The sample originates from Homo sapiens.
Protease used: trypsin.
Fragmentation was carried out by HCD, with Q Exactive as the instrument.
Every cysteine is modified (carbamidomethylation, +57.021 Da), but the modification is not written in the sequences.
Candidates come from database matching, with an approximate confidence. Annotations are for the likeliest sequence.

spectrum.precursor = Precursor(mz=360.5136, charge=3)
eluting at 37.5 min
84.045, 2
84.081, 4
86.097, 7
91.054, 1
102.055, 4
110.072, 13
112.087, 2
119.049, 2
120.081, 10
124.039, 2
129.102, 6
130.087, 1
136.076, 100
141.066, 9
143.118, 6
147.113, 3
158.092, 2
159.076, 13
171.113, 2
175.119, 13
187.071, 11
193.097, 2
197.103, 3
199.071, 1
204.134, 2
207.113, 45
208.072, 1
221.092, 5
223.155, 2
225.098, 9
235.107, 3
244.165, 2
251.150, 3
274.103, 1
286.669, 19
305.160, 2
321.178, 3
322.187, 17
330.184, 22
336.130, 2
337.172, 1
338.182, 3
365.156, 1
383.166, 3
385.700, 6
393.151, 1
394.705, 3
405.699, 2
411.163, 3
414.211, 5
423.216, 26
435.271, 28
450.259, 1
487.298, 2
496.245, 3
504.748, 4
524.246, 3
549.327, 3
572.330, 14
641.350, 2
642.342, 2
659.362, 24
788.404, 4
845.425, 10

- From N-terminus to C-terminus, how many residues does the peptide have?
  9 residues in total.

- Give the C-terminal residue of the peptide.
  Arginine, written R.

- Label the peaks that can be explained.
  136.076 = Imm-Y, 207.113 = a2, 435.271 = y3, 423.216 = y7^2, 659.362 = y5, 330.184 = y5^2, 286.669 = y4^2, 322.187 = y2, 572.330 = y4, 175.119 = y1, 110.072 = Imm-H, 159.076 = int GE-CO, 187.071 = int GE, 120.081 = Imm-F, 845.425 = y7, 225.098 = int SH, 86.097 = Imm-L/I, 385.700 = y6-H2O^2, 414.211 = y7-H2O^2, 221.092 = int YG, 102.055 = Imm-E, 504.748 = y8^2, 788.404 = y6, 321.178 = y5-H2O^2, 235.107 = b2, 411.163 = int GESH, 197.103 = int SH-CO, 338.182 = int SHL, 251.150 = int HL, 394.705 = y6^2, 84.045 = Imm-E-H2O, 193.097 = int YG-CO, 641.350 = y5-H2O, 158.092 = y1-NH3, 305.160 = y2-NH3, 223.155 = int HL-CO, 112.087 = Imm-R-NH3, 274.103 = int GES

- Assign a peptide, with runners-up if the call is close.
  1. AYGESHLFR (99%)

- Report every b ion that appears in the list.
  b2.

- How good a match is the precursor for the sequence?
  Expected m/z 360.5138; deviation -0.6 ppm.

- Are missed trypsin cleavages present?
  Count: 0.

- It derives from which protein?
  Collagen alpha-1(VI) chain (COL6A1, P12109), residues 997 to 1005.